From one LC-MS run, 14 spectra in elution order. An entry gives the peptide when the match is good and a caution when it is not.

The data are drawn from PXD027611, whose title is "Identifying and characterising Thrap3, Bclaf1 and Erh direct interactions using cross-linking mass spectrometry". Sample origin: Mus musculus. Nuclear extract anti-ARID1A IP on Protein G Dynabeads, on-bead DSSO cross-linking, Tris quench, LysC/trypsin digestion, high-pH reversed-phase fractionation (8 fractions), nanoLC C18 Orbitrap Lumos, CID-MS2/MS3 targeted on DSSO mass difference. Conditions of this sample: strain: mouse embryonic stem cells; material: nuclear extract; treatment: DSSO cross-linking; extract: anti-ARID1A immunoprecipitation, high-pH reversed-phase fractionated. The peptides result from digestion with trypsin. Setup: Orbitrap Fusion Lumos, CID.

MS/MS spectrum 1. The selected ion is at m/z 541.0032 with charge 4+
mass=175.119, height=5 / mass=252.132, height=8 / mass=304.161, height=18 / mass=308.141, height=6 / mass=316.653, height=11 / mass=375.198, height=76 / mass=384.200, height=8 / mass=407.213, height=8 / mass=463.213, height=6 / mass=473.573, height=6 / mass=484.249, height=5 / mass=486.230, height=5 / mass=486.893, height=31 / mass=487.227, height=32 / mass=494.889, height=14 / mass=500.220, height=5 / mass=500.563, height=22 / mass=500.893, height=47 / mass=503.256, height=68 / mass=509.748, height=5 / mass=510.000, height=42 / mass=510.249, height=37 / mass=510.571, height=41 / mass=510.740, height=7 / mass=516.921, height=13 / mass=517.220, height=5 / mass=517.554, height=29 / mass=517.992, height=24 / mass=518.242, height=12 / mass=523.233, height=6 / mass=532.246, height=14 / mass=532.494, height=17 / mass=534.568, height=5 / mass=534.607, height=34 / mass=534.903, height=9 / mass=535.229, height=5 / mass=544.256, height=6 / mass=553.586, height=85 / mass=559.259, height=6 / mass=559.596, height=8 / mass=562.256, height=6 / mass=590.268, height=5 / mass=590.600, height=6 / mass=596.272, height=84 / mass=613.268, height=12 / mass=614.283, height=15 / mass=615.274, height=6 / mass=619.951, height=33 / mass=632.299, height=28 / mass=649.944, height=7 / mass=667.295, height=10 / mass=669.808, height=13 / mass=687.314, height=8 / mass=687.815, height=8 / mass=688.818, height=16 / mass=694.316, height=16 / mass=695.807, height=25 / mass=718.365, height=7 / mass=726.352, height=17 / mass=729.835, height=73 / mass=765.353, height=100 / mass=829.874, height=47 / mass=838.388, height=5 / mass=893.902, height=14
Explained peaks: -
Candidate sequences: unassigned
Observed mass: 2159.984 Da

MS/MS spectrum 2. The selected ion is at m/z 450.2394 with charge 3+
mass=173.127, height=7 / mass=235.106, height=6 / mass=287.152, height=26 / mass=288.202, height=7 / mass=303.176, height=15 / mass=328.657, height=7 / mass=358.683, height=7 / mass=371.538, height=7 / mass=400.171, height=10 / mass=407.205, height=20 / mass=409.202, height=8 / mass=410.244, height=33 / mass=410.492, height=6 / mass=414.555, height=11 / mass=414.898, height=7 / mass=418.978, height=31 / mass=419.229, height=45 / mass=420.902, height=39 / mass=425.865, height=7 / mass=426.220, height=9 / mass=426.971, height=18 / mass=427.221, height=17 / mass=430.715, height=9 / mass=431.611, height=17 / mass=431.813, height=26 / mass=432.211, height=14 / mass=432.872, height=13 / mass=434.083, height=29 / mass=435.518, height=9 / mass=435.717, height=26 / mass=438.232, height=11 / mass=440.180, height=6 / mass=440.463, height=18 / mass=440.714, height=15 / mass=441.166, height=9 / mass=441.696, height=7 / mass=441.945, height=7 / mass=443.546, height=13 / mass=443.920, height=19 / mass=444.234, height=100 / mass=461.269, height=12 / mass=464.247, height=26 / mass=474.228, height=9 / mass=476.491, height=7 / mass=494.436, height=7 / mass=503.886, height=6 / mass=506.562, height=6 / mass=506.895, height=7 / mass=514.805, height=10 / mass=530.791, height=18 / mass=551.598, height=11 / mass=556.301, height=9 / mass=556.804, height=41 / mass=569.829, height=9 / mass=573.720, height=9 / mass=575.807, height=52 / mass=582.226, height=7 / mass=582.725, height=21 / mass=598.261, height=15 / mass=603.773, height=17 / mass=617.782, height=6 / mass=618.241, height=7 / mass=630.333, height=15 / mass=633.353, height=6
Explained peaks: -
Candidate sequences: unidentified
Observed mass: 1347.696 Da

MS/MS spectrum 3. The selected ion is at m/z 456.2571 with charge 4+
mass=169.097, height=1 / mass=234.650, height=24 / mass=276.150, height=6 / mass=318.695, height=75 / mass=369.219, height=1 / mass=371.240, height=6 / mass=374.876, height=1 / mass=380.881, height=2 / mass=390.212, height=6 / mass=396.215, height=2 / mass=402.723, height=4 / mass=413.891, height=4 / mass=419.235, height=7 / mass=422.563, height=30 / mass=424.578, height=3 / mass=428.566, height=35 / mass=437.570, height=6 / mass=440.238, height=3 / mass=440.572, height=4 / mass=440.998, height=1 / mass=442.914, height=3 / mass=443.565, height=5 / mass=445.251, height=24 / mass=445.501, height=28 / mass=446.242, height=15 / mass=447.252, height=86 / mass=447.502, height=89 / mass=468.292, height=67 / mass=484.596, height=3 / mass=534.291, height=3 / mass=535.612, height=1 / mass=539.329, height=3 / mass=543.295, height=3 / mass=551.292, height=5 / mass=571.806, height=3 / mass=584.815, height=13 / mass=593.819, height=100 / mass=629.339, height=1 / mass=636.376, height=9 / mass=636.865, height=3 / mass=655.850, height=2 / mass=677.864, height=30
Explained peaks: {"b11^2": 593.819, "y6^2": 318.695, "y4": 468.292, "b12^3": 428.566, "b13^2": 677.864, "y4^2": 234.650, "b11-18^2": 584.815, "y6": 636.376, "y3": 371.240, "b5^2": 276.150, "b5": 551.292, "b7^2": 402.723, "y12^3": 424.578, "b14^3": 484.596, "b10-18^2": 534.291, "y5": 539.329, "b10^2": 543.295, "b11^3": 396.215, "y7^2": 369.219, "internal-PA": 169.097}
Candidate sequences: {"ARPPEPRPPSTPAPPVR": "90%"}
Calculated mass: 1821.0009 Da
Bonds covered: 7 of 16
Observed mass: 1820.999 Da

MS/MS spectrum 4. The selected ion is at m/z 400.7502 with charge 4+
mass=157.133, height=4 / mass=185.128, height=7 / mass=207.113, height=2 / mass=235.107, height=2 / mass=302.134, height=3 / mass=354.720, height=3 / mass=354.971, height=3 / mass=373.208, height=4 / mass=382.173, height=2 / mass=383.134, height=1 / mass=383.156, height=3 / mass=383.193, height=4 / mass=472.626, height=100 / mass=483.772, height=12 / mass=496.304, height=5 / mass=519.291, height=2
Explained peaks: -
Candidate sequences: unknown
Observed mass: 1598.972 Da

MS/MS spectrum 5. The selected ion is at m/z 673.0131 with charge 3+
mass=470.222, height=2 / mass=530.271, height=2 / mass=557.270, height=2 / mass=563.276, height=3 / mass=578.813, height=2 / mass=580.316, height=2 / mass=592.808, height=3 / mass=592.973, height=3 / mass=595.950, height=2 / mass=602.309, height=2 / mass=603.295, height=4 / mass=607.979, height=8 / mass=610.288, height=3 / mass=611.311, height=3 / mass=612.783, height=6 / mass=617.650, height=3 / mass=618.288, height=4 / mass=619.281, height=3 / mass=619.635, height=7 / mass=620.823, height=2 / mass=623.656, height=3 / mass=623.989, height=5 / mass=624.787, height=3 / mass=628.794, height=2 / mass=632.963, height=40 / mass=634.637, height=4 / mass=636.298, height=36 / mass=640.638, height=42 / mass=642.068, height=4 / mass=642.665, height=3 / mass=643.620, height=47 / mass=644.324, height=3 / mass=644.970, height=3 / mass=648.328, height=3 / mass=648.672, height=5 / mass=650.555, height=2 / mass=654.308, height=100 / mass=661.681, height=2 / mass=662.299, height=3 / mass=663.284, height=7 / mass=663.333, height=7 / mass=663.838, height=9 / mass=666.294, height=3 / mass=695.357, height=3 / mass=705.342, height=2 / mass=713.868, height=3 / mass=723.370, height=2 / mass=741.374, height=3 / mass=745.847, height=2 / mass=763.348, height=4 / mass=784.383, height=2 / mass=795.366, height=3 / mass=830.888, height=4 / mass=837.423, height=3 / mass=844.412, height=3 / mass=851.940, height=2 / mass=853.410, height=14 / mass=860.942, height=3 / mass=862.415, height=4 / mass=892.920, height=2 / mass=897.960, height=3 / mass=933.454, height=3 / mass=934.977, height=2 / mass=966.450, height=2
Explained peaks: -
Candidate sequences: not identified
Observed mass: 2016.017 Da

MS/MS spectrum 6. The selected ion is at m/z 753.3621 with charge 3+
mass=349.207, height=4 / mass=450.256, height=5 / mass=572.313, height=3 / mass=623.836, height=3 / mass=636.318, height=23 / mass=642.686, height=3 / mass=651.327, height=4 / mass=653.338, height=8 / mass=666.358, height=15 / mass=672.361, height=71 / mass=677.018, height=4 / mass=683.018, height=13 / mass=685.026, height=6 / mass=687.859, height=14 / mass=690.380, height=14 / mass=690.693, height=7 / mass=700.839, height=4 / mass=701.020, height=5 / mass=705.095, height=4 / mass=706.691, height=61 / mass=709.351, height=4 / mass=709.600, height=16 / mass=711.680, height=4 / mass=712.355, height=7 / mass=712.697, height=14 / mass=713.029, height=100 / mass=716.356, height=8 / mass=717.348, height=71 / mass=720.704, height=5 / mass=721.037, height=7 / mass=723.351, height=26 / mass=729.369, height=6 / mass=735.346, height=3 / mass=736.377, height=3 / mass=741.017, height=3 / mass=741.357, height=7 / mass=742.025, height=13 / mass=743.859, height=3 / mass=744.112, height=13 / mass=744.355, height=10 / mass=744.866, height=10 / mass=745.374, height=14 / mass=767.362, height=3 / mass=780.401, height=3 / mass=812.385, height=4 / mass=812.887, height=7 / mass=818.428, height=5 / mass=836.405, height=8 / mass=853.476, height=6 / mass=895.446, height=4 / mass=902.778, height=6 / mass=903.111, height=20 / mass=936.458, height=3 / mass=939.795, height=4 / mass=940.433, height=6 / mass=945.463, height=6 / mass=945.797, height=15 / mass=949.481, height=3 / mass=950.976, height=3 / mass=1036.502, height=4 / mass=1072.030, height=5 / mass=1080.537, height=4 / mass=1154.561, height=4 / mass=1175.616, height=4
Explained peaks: -
Candidate sequences: unidentified
Observed mass: 2257.064 Da

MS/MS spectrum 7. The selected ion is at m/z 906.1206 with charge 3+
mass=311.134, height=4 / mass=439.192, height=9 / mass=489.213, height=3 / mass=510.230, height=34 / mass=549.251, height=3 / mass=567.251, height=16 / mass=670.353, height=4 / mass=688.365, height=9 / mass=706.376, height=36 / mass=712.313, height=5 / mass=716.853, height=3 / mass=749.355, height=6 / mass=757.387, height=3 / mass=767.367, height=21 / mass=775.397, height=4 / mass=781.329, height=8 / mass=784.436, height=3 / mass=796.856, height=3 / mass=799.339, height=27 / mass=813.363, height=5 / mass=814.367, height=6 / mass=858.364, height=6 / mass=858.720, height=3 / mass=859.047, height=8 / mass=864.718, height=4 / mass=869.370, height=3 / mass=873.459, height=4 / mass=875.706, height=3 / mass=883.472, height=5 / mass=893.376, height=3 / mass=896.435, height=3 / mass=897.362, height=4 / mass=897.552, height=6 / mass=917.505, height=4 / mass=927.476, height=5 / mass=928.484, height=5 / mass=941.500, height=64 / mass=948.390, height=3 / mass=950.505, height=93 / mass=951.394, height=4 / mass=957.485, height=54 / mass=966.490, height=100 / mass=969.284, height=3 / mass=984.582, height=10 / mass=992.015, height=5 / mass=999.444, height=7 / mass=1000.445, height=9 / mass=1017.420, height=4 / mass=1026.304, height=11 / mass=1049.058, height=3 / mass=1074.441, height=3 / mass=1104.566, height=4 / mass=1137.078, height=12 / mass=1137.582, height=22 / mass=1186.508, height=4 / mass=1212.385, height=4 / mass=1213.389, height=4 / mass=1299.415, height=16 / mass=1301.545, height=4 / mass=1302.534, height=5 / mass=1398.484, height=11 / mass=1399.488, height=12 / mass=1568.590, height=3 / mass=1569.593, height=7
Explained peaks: -
Candidate sequences: no reliable match
Observed mass: 2715.340 Da

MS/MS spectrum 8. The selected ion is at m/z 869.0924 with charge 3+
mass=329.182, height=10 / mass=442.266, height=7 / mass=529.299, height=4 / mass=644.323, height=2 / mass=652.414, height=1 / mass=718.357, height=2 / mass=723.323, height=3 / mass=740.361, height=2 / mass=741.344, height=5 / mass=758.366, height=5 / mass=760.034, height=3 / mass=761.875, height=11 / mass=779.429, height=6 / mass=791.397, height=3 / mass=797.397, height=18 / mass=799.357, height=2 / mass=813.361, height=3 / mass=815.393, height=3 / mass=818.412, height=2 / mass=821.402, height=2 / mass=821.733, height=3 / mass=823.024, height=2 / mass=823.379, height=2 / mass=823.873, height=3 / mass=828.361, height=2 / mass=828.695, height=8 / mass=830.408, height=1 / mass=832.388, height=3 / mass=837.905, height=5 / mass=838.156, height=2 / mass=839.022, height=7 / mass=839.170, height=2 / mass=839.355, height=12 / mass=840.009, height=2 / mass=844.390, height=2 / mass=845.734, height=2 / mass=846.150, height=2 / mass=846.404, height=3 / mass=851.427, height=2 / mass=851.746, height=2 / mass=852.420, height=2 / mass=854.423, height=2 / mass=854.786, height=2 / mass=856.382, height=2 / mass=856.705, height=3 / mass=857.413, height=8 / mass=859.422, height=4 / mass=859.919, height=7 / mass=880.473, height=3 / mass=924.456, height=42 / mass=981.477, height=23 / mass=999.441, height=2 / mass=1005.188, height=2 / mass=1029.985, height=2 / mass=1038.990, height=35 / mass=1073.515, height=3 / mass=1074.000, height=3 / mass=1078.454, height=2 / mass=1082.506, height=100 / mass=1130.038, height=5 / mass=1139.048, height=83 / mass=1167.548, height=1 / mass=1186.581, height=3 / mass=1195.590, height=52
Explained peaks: {"y19^2": 1082.506, "y20^2": 1139.048, "y21^2": 1195.590, "y16^2": 924.456, "y18^2": 1038.990, "y17^2": 981.477, "y21^3": 797.397, "y13^2": 761.875, "b3": 329.182, "b4": 442.266, "b7": 758.366, "b7-17": 741.344, "y20-18^2": 1130.038, "b5": 529.299, "y19-17^2": 1074.000, "y21-18^2": 1186.581, "b6": 644.323, "y12^2": 718.357, "y14^2": 818.412, "b7-18": 740.361, "y18-18^2": 1029.985}
Candidate sequences: {"SQILSDNPDISDETDIIKEGM(ox)IR": "90%"}
Calculated mass: 2604.2589 Da
Bonds covered: 9 of 22
Observed mass: 2604.255 Da

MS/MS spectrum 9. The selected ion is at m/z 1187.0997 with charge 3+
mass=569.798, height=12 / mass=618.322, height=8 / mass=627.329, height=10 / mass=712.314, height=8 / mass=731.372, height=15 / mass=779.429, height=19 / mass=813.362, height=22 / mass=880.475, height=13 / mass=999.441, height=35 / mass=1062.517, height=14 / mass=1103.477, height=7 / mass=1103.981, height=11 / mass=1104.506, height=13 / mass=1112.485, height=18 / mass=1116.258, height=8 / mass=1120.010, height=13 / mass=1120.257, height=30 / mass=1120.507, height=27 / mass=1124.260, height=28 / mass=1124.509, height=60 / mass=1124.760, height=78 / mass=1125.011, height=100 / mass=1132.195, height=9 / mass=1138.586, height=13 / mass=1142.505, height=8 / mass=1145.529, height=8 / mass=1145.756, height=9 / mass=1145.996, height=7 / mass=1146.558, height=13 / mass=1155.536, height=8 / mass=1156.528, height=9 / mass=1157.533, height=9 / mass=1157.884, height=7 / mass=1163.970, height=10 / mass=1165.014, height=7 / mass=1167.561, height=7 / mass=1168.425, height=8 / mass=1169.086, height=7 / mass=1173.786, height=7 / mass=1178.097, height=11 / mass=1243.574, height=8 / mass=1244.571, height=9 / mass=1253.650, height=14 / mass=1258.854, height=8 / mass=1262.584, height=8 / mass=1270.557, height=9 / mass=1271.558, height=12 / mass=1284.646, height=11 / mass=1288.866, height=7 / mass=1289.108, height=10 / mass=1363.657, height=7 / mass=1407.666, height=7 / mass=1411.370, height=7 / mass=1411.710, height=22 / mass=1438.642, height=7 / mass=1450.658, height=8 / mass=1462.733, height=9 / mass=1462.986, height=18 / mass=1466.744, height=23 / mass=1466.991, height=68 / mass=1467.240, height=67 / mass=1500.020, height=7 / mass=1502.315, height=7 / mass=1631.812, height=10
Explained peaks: -
Candidate sequences: no reliable match
Observed mass: 3558.277 Da

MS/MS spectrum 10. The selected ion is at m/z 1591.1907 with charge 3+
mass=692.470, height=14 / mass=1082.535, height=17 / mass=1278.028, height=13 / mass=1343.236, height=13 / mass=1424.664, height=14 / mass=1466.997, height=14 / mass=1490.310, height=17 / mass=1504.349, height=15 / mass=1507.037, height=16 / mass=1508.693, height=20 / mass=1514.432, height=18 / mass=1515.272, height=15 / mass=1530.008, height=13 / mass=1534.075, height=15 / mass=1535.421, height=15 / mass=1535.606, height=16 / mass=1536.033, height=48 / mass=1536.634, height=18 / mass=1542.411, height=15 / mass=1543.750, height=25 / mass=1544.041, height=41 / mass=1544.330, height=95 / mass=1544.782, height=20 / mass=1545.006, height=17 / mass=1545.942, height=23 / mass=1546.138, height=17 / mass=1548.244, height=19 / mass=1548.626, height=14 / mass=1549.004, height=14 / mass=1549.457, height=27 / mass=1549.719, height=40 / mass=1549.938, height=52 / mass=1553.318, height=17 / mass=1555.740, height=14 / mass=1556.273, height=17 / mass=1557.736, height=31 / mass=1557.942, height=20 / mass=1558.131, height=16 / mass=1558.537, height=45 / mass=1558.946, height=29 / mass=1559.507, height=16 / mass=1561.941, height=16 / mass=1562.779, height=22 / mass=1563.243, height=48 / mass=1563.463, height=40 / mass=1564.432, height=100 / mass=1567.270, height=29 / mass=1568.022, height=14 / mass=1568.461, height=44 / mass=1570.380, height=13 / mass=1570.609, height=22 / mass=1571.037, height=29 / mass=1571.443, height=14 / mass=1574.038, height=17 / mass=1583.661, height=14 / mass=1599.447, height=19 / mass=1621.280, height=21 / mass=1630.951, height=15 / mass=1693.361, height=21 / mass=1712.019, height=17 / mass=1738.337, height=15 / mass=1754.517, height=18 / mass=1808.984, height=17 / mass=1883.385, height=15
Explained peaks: -
Candidate sequences: unknown
Observed mass: 4770.550 Da

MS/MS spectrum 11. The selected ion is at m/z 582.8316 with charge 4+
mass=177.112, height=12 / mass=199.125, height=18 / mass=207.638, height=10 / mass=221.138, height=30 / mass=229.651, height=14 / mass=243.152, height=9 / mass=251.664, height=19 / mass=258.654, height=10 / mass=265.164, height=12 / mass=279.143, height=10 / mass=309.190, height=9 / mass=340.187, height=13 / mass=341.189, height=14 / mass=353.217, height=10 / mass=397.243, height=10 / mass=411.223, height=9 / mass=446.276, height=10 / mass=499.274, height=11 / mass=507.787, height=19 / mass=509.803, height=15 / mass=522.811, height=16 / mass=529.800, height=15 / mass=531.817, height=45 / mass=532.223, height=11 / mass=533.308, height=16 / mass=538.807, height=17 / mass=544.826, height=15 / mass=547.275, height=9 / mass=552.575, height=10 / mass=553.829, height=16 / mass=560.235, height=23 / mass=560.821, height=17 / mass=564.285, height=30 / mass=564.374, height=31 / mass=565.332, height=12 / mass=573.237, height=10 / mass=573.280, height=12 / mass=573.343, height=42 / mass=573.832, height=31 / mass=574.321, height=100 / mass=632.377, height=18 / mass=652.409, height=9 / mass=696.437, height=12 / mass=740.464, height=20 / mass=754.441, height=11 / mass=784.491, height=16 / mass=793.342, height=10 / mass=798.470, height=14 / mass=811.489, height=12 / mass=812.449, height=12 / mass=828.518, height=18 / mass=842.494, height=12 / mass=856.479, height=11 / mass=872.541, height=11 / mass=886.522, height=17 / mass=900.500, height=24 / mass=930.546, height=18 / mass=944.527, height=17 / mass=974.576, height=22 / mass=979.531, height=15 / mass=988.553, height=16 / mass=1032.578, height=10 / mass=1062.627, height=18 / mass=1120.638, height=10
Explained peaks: -
Candidate sequences: no confident match
Observed mass: 2327.297 Da

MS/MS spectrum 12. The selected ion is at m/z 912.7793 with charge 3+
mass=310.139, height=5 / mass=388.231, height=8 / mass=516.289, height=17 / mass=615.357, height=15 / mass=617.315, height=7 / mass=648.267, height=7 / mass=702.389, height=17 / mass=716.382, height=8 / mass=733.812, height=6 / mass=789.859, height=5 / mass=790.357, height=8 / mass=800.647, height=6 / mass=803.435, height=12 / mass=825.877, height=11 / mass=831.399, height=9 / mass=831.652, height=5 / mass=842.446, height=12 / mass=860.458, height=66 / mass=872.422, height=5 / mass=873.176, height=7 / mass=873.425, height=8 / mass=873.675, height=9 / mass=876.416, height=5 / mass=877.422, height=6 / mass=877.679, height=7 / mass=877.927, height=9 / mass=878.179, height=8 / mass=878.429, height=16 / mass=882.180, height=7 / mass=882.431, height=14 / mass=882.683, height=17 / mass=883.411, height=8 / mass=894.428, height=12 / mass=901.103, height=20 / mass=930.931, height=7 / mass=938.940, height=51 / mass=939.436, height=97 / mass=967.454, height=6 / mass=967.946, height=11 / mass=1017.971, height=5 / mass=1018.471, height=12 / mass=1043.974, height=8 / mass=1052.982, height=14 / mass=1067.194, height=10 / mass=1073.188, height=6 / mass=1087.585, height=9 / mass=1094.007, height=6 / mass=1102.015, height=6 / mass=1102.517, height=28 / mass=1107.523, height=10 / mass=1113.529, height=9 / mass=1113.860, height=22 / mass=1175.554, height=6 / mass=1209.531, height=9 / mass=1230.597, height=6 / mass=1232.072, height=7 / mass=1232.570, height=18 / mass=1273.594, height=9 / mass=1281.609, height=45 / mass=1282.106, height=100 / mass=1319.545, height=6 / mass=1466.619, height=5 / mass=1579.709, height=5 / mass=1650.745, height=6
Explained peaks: {"y8": 860.458, "y4": 516.289, "y6": 702.389, "y5": 615.357, "y8-18": 842.446, "y7": 803.435, "y10": 1087.585, "y3": 388.231, "b6": 648.267}
Candidate sequences: {"M(ox)GSENLNGQLEEFLANIGTSVQNVR": "90%"}
Calculated mass: 2735.3185 Da
Bonds covered: 8 of 24
Observed mass: 2735.316 Da

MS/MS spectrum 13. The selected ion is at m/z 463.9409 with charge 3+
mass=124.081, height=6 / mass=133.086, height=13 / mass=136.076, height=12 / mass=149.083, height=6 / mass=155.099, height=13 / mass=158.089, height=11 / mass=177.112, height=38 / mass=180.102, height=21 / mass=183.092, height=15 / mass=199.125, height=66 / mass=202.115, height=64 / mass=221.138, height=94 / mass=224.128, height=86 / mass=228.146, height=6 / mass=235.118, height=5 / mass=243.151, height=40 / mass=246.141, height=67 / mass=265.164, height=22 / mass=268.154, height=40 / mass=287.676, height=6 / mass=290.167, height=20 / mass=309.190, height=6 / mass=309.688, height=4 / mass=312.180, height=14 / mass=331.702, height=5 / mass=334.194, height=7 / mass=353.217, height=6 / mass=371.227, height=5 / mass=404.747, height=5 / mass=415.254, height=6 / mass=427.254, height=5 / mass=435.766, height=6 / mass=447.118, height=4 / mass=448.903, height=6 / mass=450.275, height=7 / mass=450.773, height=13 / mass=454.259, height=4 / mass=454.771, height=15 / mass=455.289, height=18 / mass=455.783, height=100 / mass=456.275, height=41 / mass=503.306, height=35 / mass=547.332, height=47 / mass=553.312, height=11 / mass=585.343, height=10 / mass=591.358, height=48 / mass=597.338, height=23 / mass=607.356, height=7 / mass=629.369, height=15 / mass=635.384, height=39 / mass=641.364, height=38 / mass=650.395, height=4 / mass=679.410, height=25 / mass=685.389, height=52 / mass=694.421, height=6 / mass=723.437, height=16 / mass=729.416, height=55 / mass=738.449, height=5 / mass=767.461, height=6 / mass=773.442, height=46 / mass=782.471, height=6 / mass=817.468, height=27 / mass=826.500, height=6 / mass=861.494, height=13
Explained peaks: -
Candidate sequences: not identified
Observed mass: 1388.801 Da

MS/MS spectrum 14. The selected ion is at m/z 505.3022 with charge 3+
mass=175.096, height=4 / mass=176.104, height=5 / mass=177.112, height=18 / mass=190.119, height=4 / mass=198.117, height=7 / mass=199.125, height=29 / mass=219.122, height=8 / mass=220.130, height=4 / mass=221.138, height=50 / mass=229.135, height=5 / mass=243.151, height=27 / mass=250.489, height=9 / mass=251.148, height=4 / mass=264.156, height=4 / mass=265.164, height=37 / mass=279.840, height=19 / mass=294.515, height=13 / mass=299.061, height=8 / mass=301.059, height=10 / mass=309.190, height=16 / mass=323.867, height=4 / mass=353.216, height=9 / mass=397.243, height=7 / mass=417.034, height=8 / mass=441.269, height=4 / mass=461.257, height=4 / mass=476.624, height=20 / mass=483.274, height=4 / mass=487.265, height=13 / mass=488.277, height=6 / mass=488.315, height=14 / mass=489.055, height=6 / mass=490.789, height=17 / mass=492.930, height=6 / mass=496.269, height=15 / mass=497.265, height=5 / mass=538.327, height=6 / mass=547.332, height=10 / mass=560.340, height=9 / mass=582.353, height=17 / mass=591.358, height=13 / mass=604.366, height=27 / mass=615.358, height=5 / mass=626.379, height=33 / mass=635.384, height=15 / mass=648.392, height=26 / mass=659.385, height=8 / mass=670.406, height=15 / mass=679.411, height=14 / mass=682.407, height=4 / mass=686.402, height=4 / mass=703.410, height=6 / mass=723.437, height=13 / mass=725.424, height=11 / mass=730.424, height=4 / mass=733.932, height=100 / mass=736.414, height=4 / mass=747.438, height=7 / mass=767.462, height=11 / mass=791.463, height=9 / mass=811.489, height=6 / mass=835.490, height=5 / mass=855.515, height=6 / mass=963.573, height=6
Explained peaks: -
Candidate sequences: unidentified
Observed mass: 1512.885 Da